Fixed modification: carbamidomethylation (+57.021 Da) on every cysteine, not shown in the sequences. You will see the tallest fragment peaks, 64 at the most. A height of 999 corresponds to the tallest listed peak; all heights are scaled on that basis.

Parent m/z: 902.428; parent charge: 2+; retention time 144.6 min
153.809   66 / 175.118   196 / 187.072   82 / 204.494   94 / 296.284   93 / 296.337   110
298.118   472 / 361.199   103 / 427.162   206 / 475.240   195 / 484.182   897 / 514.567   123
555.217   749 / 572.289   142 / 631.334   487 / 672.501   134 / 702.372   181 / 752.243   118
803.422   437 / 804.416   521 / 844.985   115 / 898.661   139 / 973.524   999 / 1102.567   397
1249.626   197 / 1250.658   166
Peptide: (-17.03)-QWEGAFEGLTAGVNWR
Estimated confidence: 99%
Theoretical neutral mass: 1802.8376 Da | Cleavages seen: 12 of 15 | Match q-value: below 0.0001 | Organism: Escherichia coli | Order taken from the database: Q1-W2, G8-L9, G12-V13
Peaks accounted for:
153.809   66 (unknown) / 175.118   196 (y1) / 187.072   82 (internal EG) / 204.494   94 (unknown) / 296.284   93 (unknown) / 296.337   110 (unknown)
298.118   472 (b2) / 361.199   103 (y2) / 427.162   206 (b3) / 475.240   195 (y3) / 484.182   897 (b4) / 514.567   123 (unknown)
555.217   749 (b5) / 572.289   142 (unknown) / 631.334   487 (y5) / 672.501   134 (unknown) / 702.372   181 (y6) / 752.243   118 (unknown)
803.422   437 (y7) / 804.416   521 (unknown) / 844.985   115 (unknown) / 898.661   139 (unknown) / 973.524   999 (y9) / 1102.567   397 (y10)
1249.626   197 (y11) / 1250.658   166 (unknown)

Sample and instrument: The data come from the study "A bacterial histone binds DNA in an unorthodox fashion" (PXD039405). Sample conditions: organism: Bdellovibrio bacteriovorus; material: cells; extract: whole cell extract; method: Q Exactive, HCD, 120 min gradient. Peptides were generated by digestion with trypsin. Method used for fragmentation: HCD.